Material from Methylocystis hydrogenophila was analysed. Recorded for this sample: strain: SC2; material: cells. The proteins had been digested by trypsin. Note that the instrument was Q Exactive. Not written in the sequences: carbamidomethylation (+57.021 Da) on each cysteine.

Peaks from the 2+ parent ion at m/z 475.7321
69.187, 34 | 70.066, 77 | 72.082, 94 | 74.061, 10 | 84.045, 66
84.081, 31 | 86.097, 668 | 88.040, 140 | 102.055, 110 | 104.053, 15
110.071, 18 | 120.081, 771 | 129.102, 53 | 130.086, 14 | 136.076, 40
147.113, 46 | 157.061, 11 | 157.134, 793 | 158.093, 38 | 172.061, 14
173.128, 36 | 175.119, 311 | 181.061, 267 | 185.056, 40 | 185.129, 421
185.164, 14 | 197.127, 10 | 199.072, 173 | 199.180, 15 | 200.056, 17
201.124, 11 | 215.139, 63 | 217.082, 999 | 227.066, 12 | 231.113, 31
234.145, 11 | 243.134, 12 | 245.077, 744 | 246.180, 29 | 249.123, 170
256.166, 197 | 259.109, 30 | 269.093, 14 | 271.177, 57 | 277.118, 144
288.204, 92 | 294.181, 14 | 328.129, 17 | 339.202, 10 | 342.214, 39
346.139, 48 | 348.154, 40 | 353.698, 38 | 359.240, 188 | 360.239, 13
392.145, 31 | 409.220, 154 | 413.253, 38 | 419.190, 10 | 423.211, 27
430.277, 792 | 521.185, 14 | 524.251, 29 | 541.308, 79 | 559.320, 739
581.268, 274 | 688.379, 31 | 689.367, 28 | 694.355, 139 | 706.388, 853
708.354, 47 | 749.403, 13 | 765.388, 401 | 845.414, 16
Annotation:
y1	175.119
y2	288.204
y3	359.240
y4	430.277
y5	559.320
y6	706.388
y6++	353.698
b2	245.077
b3	392.145
b4	521.185
y1-NH3	158.093
y2-NH3	271.177
y3-NH3	342.214
y4-NH3	413.253
y5-H2O	541.308
y6-H2O	688.379
y6-NH3	689.367
b2-H2O	227.066
a1	88.040
a2	217.082
internal-EF-CO	249.123
internal-EF-H2O	259.109
internal-EF	277.118
internal-FEA	348.154
internal-FEAA	419.190
imm E-H2O	84.045
imm L/I	86.097
imm E	102.055
imm F	120.081
Ranking: {"DEFEAAIR": 0.99}
Modified residues: none
Cleavages seen: 6 of 7
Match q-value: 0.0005
Protein: Pyrroloquinoline-quinone synthase (pqqC, A0ABX6EKJ2)
Probably co-isolated: AIALGDAYR [z=2] - b2 185.129, b3 256.166, y3 409.220, y5 581.268, y6 694.355, y7 765.388